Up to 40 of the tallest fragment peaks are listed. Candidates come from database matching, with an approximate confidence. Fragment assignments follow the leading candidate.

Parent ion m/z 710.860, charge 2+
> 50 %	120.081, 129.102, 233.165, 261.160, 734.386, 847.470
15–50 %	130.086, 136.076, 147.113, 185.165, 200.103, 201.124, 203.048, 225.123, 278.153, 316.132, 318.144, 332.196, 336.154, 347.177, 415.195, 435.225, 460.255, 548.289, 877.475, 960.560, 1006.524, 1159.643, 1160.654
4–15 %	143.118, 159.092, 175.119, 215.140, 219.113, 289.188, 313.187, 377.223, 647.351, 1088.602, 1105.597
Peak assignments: 120.081 immonium F, 129.102 y1-H2O, 130.086 y1-NH3, 147.113 y1, 203.048 b1, 316.132 b2, 332.196 int AFI, 415.195 b3, 877.475 y9, 1006.524 y10, 1105.597 y11
Sequences that fit:
1. (ac)-C(cam)LVEGAGDVAFIK, low, 40%
2. something else, low, 60%

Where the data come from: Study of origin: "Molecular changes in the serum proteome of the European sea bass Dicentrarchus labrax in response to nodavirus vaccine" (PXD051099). Sample origin: Dicentrarchus labrax. Conditions of this sample: material: blood serum. Protease used: trypsin. The data come from Orbitrap Exploris 480.